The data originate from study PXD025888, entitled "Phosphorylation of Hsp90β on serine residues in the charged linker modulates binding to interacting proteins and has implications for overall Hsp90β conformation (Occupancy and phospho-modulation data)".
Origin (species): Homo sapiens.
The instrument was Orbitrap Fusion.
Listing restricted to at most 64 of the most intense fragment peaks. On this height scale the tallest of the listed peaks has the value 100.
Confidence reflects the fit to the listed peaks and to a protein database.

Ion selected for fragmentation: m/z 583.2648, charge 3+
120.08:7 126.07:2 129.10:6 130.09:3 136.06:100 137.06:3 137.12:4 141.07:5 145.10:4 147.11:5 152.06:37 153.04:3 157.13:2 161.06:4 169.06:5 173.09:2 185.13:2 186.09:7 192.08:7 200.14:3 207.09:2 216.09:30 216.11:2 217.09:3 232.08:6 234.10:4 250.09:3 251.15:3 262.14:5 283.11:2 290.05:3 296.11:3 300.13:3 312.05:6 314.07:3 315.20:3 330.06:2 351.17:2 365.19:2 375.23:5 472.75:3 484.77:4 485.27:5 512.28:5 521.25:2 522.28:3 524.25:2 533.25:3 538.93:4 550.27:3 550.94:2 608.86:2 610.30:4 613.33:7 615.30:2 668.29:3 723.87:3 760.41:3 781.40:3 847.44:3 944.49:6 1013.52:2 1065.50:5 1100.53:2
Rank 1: ANNIHSS(ph)PSFTHLDK (confidence 85%); alternatively ANNIHS(ph)SPSFTHLDK (confidence 15%)
The peaks do not settle the modification site.
PTMs: phosphorylation on S7 | Share of listed intensity explained: 24% | Bonds covered: 12 of 14 | Measured neutral mass: 1746.773 Da
Peak identities (best match): Imm-F 120.08 | y1-H2O 129.10 | y1-NH3 130.09 | y1 147.11 | b2-NH3 169.06 | b2 186.09 | y2 262.14 | b3-NH3 283.11 | b3 300.13 | internal NIH 365.19 | y3 375.23 | y8^2 472.75 | y4 512.28 | a5 522.28 | b5-NH3 533.25 | b5 550.27 | y5 613.33 | y11^2 668.29 | y6 760.41 | y7 847.44 | y8 944.49 | y9-H3PO4 1013.52 | y10-H3PO4 1100.53